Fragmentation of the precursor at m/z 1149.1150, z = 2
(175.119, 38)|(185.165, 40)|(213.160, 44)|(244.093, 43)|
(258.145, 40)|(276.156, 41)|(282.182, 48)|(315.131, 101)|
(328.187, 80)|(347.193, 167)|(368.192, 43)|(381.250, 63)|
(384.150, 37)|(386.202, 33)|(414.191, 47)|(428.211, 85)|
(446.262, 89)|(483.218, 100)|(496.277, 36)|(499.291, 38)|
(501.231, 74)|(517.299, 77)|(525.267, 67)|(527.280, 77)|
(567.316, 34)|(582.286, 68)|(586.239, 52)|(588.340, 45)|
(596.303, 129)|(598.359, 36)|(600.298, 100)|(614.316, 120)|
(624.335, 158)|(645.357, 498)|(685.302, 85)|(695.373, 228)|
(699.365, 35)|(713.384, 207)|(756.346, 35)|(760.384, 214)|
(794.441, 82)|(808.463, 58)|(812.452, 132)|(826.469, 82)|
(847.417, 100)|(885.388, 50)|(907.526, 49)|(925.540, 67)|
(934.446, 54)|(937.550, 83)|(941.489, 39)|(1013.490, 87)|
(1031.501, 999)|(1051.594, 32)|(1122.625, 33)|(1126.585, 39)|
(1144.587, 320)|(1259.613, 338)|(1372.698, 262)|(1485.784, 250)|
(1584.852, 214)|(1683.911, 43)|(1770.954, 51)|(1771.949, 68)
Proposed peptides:
1. LVDAGASVVLLDLPSSN[Deamidated]GAAVAEK (very strong, 99%)
Share of listed intensity explained: 77% | From protein: Oxidoreductase (FRAAL4779, Q0RGG7) | Protein positions: 25-48 | Protein's organism: Frankia alni | Neutral mass: 2296.215 Da
Ions assigned: a2 (185.165); b2 (213.160); internal DAG (244.093); y2-18 (258.145); y2 (276.156); internal DAGA (315.131); b3 (328.187); y3 (347.193); y4 (446.262); y5-18 (499.291); y5 (517.299); b6 (527.280); y6 (588.340); b7-18 (596.303); b7 (614.316); y7 (645.357); b8-18 (695.373); b8 (713.384); y8 (760.384); b9-18 (794.441); b9 (812.452); y9 (847.417); b10-18 (907.526); b10 (925.540); y10 (934.446); y20-17^2 (941.489); y11-18 (1013.490); y11 (1031.501); y12-18 (1126.585); y12 (1144.587); y13 (1259.613); y14 (1372.698); y15 (1485.784); y16 (1584.852); y17 (1683.911); y18 (1770.954); y18 iso1 (1771.949)

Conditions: Material from Frankia alni ACN14a was analysed. Conditions of this sample: strain: ACN14a. Proteolysis was carried out with trypsin. For these measurements the instrument was Q Exactive.